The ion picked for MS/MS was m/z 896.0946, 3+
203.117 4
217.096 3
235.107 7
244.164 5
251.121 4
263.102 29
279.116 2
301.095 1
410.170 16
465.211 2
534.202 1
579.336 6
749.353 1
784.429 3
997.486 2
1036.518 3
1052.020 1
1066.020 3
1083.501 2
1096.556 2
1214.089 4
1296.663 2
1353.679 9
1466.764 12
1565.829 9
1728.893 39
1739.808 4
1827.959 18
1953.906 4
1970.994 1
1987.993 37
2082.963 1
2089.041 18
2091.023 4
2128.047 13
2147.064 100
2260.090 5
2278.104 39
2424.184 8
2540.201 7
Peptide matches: {"FDFMGTC(cam)VYVLAQTC(cam)GTRPGLHR": "90%"}
Molecular formula: C117H180N34O33S3; Precursor mass error: +0.2 ppm; Intensity explained: 54%; Cleavages seen: 10 of 22; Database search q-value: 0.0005; Species: Homo sapiens
Annotated peaks: {"a2": 235.11, "internal-FM-CO": 251.12, "b2": 263.10, "internal-FM": 279.12, "b3": 410.17, "y5": 579.34, "y9-NH3": 1036.52, "y12": 1353.68, "y13": 1466.76, "y14": 1565.83, "y15": 1728.89, "y16": 1827.96, "y17": 1987.99, "y18": 2089.04, "y19-H2O": 2128.05, "y20-NH3": 2260.09, "y21": 2424.18}

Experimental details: Sample species: Homo sapiens. CSF 50 ul, RapigestSF denaturation, DTT reduction, IAM alkylation, overnight trypsin digestion, desalting; nanoLC (EASY-nLC 1000) Q Exactive Plus, 120 min gradient, DDA HCD. Sample details: material: cerebrospinal fluid. For digestion, trypsin was used. Fragment m/z values are singly charged equivalents where a charge could be assigned, and as recorded otherwise.